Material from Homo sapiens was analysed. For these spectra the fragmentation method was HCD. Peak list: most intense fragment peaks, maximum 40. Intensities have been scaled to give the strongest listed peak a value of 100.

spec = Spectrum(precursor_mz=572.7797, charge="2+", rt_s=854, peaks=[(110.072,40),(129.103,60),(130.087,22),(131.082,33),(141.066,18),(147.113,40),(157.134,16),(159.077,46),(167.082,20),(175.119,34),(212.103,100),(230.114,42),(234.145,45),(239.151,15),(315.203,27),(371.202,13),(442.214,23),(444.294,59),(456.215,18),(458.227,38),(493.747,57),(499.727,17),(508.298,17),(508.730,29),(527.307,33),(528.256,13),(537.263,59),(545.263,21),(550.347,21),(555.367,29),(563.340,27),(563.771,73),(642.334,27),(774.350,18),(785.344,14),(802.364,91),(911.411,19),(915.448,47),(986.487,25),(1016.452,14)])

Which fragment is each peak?
y1 +K 147.113; y2 +S 234.145; y3 +H 371.202; y4 +R 527.307; y5 +D 642.334; y6 +C[Carbamidomethyl] 802.364; y7 +L 915.448; y7^2 458.227; y8 +A 986.487; y8^2 493.747; y9^2 +S 537.263; b2 +AS 159.077; b3 +A 230.114; b8 911.411; b8^2 456.215; b9^2 +S 499.727; y1-H2O 129.103; y1-NH3 130.087; y6-NH3 785.344; y9-H2O^2 528.256; b2-H2O 141.066; b3-H2O 212.103; a2 131.082; parent-H2O^2 563.771; H immonium 110.072

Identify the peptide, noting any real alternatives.
ASALC[Carbamidomethyl]DRHSK - 0.99

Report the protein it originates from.
Serine/threonine-protein phosphatase 2A 55 kDa regulatory subunit B alpha isoform (PPP2R2A, P63151), residues 258 to 267.

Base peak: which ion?
At m/z 212.103 the ion is b3-H2O, which denotes the first 3 residues (ASA), charge 1+ after loss of water.

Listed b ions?
b2, b3, b8 and b9.